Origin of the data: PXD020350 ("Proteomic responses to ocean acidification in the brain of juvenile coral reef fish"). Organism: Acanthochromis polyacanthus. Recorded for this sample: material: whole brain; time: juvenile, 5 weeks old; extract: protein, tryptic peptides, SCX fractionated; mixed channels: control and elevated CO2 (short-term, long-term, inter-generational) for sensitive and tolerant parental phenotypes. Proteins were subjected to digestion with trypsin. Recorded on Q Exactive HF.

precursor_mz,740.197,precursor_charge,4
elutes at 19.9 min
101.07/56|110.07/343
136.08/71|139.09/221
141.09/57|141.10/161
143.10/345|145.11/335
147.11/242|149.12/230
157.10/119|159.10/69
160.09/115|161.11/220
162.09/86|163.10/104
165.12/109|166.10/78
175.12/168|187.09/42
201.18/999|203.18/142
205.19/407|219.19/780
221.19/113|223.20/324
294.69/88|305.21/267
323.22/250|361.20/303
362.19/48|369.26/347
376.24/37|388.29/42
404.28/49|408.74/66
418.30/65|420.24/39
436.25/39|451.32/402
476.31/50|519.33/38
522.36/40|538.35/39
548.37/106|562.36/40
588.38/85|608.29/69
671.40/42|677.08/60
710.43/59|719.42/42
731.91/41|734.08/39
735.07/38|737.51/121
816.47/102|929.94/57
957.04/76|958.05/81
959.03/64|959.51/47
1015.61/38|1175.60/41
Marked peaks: 451.32 y1 +K[+304.2054], 588.38 y2 +H, 294.69 y2++, 719.42 y3 +M, 816.47 y4 +P, 408.74 y4++, 737.51 b1 +[+304.2054]-K[+304.2054], 369.26 b1++, 677.08 b10+++, 110.07 immonium H, 136.08 immonium Y, 305.21 intact tag
Proposed peptides: {"[+304.2054]-K[+304.2054]PASLK[+304.2054]VDYNLPMHK[+304.2054]": 0.90}
PTMs: an iTRAQ 8-plex tag on the N-terminus, an iTRAQ 8-plex tag on K1, an iTRAQ 8-plex tag on K6 and an iTRAQ 8-plex tag on K15 | Chemical formula: C107[13C]28H225N33[15N]4O33S | Calculated mass: 2956.7607 Da | From protein: Ribosomal protein L4 (A0A3Q1FI72) | Location: 269-283 | Protein's organism: Acanthochromis polyacanthus | Measured neutral mass: 2956.759 Da